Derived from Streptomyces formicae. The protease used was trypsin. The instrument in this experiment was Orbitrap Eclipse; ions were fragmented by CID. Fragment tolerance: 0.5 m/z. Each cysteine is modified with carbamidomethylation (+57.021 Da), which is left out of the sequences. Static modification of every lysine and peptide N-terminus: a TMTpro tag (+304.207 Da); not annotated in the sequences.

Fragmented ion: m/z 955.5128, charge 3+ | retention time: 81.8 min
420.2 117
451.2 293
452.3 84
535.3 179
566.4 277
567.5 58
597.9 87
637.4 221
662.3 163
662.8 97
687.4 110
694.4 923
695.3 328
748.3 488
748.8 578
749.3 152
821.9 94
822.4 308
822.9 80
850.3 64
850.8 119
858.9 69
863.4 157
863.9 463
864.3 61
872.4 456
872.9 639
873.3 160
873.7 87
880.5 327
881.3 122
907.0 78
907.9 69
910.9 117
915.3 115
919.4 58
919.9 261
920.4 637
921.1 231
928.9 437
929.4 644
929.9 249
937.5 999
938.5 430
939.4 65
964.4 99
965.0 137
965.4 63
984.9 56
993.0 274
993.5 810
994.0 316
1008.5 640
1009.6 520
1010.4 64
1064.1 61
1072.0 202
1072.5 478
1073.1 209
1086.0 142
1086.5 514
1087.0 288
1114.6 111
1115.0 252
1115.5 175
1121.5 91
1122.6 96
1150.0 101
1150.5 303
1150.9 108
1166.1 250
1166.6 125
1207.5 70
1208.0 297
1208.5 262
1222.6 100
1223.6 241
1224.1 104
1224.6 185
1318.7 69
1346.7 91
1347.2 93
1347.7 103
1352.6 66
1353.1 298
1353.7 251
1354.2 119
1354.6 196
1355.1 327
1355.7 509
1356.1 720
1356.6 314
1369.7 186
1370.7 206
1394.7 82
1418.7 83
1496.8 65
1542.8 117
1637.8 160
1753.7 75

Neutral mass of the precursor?
The calculation (m/z − 1.00728) × 3 returns 2863.517 Da.

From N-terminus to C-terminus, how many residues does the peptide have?
18 residues in total.

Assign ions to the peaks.
451.2 is y1 +K, 566.4 is y2 +D, 637.4 is y3 +A, 694.4 is y4 +G, 880.5 is y5 +W, 937.5 is y6 +G, 1008.5 is y7 +A, 1121.5 is y8 +I, 1222.6 is y9 +T, 1369.7 is y10 +F, 1166.1 is y16(2+), 1223.6 is y17(2+) +D, 420.2 is b1 +D, 535.3 is b2 +D, 597.9 is b5(2+) +KLN, 662.3 is b6(2+) +E, 748.8 is b8(2+) +GD, 822.4 is b9(2+) +F, 872.9 is b10(2+) +T, 929.4 is b11(2+) +I, 965.0 is b12(2+) +A, 993.5 is b13(2+) +G, 1086.5 is b14(2+) +W, 1115.0 is b15(2+) +G, 1150.5 is b16(2+) +A, 1208.0 is b17(2+) +D, 919.4 is y6-H2O, 1166.6 is a5, 863.4 is y5-NH3 or b10-H2O(2+), 452.3 is y1 iso1, 567.5 is y2 iso1, 695.3 is y4 iso1, 881.3 is y5 iso1, 938.5 is y6 iso1, 1009.6 is y7 iso1

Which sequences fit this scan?
DDKLNEGDFTIAGWGADK 99%

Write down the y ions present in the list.
y1, y2, y3, y4, y5, y6, y7, y8, y9, y10, y16 and y17.

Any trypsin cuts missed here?
It contains 1, located after K3.

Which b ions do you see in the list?
b1, b2, b5, b6, b8, b9, b10, b11, b12, b13, b14, b15, b16 and b17.

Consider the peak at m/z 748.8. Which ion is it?
m/z: 748.8 | Ion: b8(2+) | Description: the first 8 residues (DDKLNEGD), charge 2+